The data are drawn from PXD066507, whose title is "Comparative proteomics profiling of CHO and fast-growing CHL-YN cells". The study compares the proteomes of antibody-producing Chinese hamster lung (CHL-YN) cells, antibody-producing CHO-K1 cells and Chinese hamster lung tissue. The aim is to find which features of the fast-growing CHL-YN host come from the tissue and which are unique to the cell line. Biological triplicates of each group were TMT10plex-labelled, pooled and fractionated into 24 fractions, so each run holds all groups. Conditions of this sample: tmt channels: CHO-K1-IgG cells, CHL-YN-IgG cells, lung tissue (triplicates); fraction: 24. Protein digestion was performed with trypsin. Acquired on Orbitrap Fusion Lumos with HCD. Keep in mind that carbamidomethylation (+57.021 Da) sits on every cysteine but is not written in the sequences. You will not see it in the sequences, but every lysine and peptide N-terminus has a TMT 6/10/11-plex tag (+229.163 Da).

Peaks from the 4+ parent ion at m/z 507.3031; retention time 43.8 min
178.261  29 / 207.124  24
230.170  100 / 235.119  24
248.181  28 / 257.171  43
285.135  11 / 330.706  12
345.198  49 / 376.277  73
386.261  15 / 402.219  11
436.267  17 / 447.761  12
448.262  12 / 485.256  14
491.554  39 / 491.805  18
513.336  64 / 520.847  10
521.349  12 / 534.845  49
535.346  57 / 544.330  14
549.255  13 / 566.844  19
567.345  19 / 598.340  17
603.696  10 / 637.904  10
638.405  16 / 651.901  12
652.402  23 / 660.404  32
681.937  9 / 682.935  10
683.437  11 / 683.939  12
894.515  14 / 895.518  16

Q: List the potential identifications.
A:
1. N[+0.9840]GM[+15.9949]ILKPHFHK (very strong)

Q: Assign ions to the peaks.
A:
230.170,whole tag
376.277,y1
513.336,y2
345.198,b1
257.171,y2^2
660.404,y3
567.345,b6^2 isotope
566.844,b6^2
598.340,b4-CH4SO
485.256,b3-CH4SO
894.515,y5
549.255,b3
330.706,y3^2
683.939,y7^2 2nd isotope
448.262,y5^2 isotope
447.761,y5^2
683.437,y7^2 isotope
402.219,b2
682.935,y7^2

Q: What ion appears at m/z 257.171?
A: The m/z 257.171 peak is y2^2, meaning the last 2 residues (HK), charge 2+.

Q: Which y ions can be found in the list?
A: y1, y2, y3, y5 and y7.

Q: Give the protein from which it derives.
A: Large ribosomal subunit protein eL13 (RPL13, Q9Z313), residues 6 to 16 (not unique: other genes encoding it, 1).